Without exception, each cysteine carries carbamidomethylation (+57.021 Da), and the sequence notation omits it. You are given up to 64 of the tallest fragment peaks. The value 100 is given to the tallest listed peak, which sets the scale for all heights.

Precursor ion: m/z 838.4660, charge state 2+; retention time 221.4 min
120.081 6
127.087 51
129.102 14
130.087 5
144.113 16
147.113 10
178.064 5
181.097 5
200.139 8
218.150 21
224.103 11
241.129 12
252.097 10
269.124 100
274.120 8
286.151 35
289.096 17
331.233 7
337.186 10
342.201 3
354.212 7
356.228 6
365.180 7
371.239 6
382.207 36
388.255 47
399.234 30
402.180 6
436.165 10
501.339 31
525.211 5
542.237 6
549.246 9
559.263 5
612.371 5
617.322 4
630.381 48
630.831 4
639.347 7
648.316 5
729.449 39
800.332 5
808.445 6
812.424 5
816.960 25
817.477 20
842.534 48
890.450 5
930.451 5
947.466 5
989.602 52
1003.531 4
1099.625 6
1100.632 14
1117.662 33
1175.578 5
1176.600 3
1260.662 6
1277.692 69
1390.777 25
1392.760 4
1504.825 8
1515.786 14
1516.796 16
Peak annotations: 147.113: y1, 218.150: y2, 331.233: y3, 388.255: y4, 501.339: y5, 630.381: y6, 729.449: y7, 842.534: y8, 989.602: y9, 1117.662: y10, 1277.692: y11, 639.347: y11++, 1390.777: y12, 1504.825: y13, 286.151: b2, 399.234: b3, 559.263: b4, 1175.578: b9, 129.102: y1-H2O, 130.087: y1-NH3, 200.139: y2-H2O, 612.371: y6-H2O, 1100.632: y10-NH3, 1260.662: y11-NH3, 630.831: y11-NH3++, 269.124: b2-NH3, 382.207: b3-NH3, 542.237: b4-NH3, 930.451: b7-NH3, 144.113: a1, 371.239: a3, 274.120: internal IC, 289.096: internal CQ, 342.201: internal LVE, 402.180: internal ICQ, 436.165: internal CQF, 549.246: internal ICQF, 120.081: immonium F
ID: (+43.01)-KNICQFLVEIGLAK
ID confidence: firm, 98%
Next best: none
Modified residues: carbamylation on the N-terminus | Elemental formula: C75H126N20O21S | Precursor mass error: +2.8 ppm | Organism: Homo sapiens | Measured neutral mass: 1674.917 Da | Order taken from the database: none

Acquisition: Sample source (organism): Homo sapiens. Digested with trypsin. Fragmentation type: HCD.